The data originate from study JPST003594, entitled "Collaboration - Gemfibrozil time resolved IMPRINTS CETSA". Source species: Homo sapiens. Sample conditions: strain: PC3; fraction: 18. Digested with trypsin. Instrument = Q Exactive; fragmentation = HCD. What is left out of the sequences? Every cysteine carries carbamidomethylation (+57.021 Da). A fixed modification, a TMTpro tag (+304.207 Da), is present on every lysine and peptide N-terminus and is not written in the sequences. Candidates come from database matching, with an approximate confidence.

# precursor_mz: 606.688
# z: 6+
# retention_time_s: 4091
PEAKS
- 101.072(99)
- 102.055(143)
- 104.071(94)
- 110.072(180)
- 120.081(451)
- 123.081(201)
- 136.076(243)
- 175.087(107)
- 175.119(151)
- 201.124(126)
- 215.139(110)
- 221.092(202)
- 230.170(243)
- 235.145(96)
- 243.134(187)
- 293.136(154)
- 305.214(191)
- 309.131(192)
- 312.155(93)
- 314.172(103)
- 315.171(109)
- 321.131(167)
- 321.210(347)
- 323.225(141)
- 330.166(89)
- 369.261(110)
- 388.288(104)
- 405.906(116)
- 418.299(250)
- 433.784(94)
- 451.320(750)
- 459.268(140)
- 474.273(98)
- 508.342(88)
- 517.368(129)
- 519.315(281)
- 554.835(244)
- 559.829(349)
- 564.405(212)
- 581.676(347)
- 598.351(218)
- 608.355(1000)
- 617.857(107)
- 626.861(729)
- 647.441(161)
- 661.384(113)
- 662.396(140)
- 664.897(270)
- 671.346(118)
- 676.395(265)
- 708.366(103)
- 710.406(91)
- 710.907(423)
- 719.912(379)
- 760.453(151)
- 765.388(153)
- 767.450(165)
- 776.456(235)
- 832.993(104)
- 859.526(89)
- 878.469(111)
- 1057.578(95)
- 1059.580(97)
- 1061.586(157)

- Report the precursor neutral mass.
  3634.084 Da, i.e. (m/z − 1.00728) × 6.

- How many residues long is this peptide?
  Peptide length = 26 residues.

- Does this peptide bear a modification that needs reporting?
  None to report.

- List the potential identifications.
  KEGNASGVSLLEALDTILPPTRPTDK
P(correct): 99%

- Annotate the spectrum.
  E immonium 102.055
internal SL 201.124
internal TI 215.139
internal LE 243.134
cleaved tag 305.214
internal LDT-H2O 312.155
internal LEA 314.172
internal LDT 330.166
b1++ 369.261
y8+++ 405.906
b2++ 433.784
y1 451.320
b4++ 519.315
b5++ 554.835
y7++ 559.829
b6++ 598.351
y8++ 608.355
b7-H2O++ 617.857
b7++ 626.861
y9++ 664.897
b8++ 676.395
b9-H2O++ 710.907
b9++ 719.912
b10-H2O++ 767.450
b10++ 776.456
b11++ 832.993